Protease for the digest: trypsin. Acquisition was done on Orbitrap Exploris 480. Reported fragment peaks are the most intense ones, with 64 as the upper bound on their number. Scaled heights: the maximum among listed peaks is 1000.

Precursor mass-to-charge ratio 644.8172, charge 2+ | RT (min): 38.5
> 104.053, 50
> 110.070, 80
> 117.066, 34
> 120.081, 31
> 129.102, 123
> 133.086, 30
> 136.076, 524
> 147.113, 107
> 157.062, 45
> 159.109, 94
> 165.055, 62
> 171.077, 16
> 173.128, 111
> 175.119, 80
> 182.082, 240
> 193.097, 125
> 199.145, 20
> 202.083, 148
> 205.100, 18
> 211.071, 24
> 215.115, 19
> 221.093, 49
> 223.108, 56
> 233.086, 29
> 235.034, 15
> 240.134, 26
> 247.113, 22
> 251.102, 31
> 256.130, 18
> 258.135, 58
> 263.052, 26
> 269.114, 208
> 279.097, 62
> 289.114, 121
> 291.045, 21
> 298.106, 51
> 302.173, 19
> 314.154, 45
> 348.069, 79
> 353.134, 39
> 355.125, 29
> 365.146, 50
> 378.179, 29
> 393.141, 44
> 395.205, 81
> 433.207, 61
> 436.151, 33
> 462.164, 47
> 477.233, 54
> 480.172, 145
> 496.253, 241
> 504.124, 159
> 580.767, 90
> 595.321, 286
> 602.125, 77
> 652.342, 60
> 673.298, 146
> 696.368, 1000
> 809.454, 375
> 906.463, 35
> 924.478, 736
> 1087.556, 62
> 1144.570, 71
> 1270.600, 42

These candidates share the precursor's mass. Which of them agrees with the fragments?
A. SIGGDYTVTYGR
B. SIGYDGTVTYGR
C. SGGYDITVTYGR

SGGYDITVTYGR, choice C. Matched fragment ions of the b and y series: 5 for A, 5 for B and 12 for C.

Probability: 0.90
Assigned peaks:
696.368: y6
924.478: y8
136.076: immonium Y
809.454: y7
595.321: y5
496.253: y4
202.083: b3
480.172: b5
193.097: int. GY-CO
395.205: y3
175.119: y1
1144.570: y10
1087.556: y9
279.097: int. YD
365.146: b4
221.093: int. GY
462.164: b5-H2O
393.141: int. GGYD
906.463: y8-H2O
117.066: a2
251.102: int. YD-CO
378.179: y3-NH3
302.173: int. TVT
215.115: y2-NH3